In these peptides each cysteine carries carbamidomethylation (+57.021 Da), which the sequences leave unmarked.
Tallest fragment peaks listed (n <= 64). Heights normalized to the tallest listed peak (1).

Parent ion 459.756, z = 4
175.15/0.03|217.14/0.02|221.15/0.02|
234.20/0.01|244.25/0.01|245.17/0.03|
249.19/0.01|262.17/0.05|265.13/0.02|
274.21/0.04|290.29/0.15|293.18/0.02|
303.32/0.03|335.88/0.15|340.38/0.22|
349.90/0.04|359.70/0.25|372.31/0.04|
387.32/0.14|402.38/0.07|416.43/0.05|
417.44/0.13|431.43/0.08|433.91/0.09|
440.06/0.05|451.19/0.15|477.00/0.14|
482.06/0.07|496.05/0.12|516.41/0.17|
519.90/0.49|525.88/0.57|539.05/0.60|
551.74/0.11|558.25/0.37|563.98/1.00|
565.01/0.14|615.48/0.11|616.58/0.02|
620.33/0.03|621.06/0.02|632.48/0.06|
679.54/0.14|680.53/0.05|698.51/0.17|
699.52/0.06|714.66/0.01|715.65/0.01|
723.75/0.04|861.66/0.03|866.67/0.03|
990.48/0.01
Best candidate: FNEQLKPLTADYLKR, 0.99
Modifications: none; Formula: C84H134N22O24; Theoretical neutral mass: 1834.9941 Da; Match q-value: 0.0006; Source protein: Uncharacterized protein (NWMN_2045, A0A0H3K9S4); Protein's organism: Staphylococcus aureus; Order not fixed by the main ion series: P7-L8, T9-D11
Peak assignments: y1 = 175.15 | y2 = 303.32 | y3 = 416.43 | y4^2+ = 290.29 | y7 = 866.67 | y7^2+ = 433.91 | y9^2+ = 539.05 | y9^3+ = 359.70 | y10^3+ = 402.38 | y11^3+ = 440.06 | y12^2+ = 723.75 | y13^3+ = 525.88 | y14^3+ = 563.98 | b2 = 262.17 | b5 = 632.48 | y13-18^3+ = 519.90 | b2-17 = 245.17 | b11-18^2+ = 620.33 | b8-18^2+ or y12-18^3+ = 477.00

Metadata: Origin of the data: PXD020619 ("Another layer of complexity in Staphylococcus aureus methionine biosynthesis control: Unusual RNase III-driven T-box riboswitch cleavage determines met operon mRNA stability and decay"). The sample is from Staphylococcus aureus subsp. aureus str. Newman. The sample: strain: Newman; material: cells; medium: chemically defined medium without methionine; treatment: methionine addition after methionine deprivation; dose: 10 mM methionine. Cleaved with trypsin. Fragment tolerance: 0.5 m/z.